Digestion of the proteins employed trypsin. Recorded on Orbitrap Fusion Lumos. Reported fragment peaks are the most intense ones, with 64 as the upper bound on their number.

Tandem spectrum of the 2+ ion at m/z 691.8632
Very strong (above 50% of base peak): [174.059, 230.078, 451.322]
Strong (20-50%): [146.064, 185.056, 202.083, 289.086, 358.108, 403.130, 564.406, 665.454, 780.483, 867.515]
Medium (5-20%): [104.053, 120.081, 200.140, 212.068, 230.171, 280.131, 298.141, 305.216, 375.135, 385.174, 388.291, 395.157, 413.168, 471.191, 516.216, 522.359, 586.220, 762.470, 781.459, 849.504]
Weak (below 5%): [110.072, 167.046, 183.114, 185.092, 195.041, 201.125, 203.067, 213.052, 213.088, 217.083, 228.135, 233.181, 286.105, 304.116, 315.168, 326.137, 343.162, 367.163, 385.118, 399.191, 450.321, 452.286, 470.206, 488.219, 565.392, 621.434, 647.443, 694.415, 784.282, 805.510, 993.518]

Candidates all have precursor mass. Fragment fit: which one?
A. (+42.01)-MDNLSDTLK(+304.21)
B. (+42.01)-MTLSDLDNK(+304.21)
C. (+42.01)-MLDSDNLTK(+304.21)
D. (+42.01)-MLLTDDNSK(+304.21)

A
Match counts for b and y ions: 9 for A, 2 for B, 3 for C and 2 for D.

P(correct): 99%
Marked peaks:
imm M: 104.053
a1: 146.064
b1: 174.059
LS-H2O internal: 183.114
SD-H2O internal: 185.056
NL-CO internal: 200.140
LS internal: 201.125
DN-CO internal: 202.083
SD internal: 203.067
DT internal: 217.083
NL internal: 228.135
DN internal: 230.078
SDT-H2O internal: 286.105
b2: 289.086
SDT internal: 304.116
cleaved tag: 305.216
NLS internal: 315.168
DNL internal: 343.162
a3: 375.135
b3-H2O: 385.118
b3: 403.130
y1: 451.322
a4: 488.219
b4: 516.216
y2: 564.406
b5-NH3: 586.220
y3-H2O: 647.443
y3: 665.454
y4-H2O: 762.470
y4: 780.483
y5-H2O: 849.504
y5: 867.515